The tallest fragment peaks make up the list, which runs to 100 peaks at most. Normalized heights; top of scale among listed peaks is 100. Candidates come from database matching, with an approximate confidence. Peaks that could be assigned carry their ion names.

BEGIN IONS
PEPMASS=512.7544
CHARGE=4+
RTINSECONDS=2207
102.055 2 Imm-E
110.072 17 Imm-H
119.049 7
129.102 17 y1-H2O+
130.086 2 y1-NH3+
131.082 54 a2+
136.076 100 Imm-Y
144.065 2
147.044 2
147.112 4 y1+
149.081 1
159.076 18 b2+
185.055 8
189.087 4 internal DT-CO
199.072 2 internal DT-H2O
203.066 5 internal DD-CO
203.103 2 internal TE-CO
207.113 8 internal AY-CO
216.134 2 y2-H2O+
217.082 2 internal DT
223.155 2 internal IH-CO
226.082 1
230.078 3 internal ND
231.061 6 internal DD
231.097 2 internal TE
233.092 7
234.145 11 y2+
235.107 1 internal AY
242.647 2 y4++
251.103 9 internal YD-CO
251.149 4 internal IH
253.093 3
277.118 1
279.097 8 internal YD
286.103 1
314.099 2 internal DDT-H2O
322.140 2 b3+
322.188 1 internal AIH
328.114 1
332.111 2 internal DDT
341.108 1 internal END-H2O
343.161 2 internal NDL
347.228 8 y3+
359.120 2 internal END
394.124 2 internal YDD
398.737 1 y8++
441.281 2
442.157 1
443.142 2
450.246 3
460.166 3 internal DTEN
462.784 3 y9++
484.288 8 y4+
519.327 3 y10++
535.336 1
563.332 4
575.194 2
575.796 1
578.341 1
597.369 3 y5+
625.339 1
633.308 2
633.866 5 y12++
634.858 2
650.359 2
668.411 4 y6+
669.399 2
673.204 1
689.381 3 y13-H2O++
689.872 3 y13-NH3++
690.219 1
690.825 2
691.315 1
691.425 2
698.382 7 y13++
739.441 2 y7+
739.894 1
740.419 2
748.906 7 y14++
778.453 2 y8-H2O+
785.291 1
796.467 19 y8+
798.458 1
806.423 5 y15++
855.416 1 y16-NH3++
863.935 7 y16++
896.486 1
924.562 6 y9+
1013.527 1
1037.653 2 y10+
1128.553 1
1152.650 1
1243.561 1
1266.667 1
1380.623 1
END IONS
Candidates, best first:
1) SAYDDTENDLKGAAIHISK - confident, 99%
Elemental formula: C87H138N24O33
Calculated monoisotopic mass: 2046.9858 Da
Explained intensity: 83%
Bonds covered: 16 of 18
Organism: Homo sapiens
Order not fixed by the main ion series: S1-A2, N8-D9

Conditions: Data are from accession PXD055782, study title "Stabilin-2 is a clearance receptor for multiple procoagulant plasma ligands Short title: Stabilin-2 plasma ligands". The origin of the sample is Homo sapiens. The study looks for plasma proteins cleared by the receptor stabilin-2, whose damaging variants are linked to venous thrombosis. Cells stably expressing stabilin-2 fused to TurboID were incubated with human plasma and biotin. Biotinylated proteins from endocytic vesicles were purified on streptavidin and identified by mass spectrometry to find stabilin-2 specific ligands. Recorded for this sample: material: cultured cells incubated with human plasma; treatment: human plasma and biotin (TurboID proximity labeling); extract: streptavidin pull-down of biotinylated proteins. Enzymatic digestion was performed using trypsin. Mass spectrometer Q Exactive, fragmentation HCD.